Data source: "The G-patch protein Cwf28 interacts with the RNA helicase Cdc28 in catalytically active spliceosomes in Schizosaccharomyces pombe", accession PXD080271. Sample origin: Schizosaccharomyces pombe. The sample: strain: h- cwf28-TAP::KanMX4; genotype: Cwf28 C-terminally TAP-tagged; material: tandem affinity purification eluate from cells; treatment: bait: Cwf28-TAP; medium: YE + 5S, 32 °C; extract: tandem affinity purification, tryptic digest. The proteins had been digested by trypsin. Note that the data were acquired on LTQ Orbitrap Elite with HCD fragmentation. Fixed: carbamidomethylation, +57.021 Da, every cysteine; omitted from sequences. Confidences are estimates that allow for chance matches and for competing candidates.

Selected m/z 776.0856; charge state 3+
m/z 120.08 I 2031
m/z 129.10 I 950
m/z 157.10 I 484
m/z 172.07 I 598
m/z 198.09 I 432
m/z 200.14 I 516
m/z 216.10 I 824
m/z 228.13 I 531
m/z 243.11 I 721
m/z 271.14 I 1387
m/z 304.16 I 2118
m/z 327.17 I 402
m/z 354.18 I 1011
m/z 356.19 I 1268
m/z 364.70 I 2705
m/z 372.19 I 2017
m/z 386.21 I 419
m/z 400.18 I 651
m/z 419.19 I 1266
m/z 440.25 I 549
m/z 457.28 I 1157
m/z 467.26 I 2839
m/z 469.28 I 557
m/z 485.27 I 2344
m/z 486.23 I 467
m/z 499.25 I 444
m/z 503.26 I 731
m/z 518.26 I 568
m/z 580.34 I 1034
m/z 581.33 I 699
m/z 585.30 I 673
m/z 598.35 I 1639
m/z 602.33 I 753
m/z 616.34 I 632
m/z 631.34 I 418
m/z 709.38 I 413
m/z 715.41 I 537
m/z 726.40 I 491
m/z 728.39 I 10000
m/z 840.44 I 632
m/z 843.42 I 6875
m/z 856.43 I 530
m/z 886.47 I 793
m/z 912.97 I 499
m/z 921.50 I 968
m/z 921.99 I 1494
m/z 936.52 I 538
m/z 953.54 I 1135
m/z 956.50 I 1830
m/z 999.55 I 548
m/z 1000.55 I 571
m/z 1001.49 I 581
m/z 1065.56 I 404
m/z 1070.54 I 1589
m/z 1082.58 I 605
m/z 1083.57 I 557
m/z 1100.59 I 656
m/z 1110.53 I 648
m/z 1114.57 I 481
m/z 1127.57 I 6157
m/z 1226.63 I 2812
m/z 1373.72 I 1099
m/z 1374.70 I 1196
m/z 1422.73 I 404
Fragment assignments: 304.16 y2; 419.19 y3; 518.26 y4; 631.34 y5; 728.39 y6; 364.70 y6^2; 843.42 y7; 956.50 y8; 1070.54 y9; 1127.57 y10; 1226.63 y11; 1373.72 y12; 157.10 b2; 271.14 b3; 372.19 b4; 485.27 b5; 598.35 b6; 953.54 b10; 1110.53 y10-NH3; 856.43 y16-NH3^2; 354.18 b4-H2O; 467.26 b5-H2O; 580.34 b6-H2O; 581.33 b6-NH3; 709.38 b8-NH3; 936.52 b10-NH3; 1083.57 b11-NH3; 129.10 a2; 457.28 a5; 172.07 int. GN; 198.09 int. NT-H2O; 200.14 int. NL-CO; 216.10 int. NT; 228.13 int. NL; 243.11 int. GAN; 356.19 int. IGAN; 400.18 int. GNLD; 120.08 imm. F
Ranking:
1. GVNTLIGANLFVGNLDPLVDER (0.99)
PTMs: none; Monoisotopic mass: 2325.2329 Da; Precursor error: +0.9 ppm; Share of listed intensity explained: 80%; Protein match: Spliceosome-associated protein 49 (sap49, O14102); Location: 92-113; Taxon: Schizosaccharomyces pombe; Residues whose order the peaks leave open: G1-V2, G7-L10, E21-R22